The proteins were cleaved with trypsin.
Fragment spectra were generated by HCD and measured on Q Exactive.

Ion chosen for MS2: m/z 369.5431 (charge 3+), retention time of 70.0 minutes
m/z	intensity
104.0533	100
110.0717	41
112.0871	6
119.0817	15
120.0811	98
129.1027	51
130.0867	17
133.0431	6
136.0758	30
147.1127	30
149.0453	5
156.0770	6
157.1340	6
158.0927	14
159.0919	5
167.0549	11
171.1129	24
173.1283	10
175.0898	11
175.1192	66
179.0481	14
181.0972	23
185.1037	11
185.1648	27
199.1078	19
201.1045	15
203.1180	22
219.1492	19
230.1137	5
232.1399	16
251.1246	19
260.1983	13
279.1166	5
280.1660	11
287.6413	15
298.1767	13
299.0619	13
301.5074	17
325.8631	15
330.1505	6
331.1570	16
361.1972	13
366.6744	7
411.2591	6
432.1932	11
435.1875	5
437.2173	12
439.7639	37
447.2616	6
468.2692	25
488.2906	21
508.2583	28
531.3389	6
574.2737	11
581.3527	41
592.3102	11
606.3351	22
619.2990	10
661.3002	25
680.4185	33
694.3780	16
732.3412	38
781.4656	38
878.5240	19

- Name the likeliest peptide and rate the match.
  MPPTVLVHGR (99%)

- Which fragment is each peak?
  104.0533 [imm(M)], 175.1192 [y1], 110.0717 [imm(H)], 581.3527 [y5], 781.4656 [y7], 439.7639 [y8++], 680.4185 [y6], 508.2583 [b5-H2O], 468.2692 [y4], 488.2906 [y9++], 878.5240 [y8], 232.1399 [y2], 325.8631 [y9+++], 201.1045 [a2], 158.0927 [y1-NH3], 298.1767 [internal-PTV], 280.1660 [internal-PTV-H2O], 185.1037 [y3++], 112.0871 [imm(R-NH3)], 411.2591 [internal-PTVL]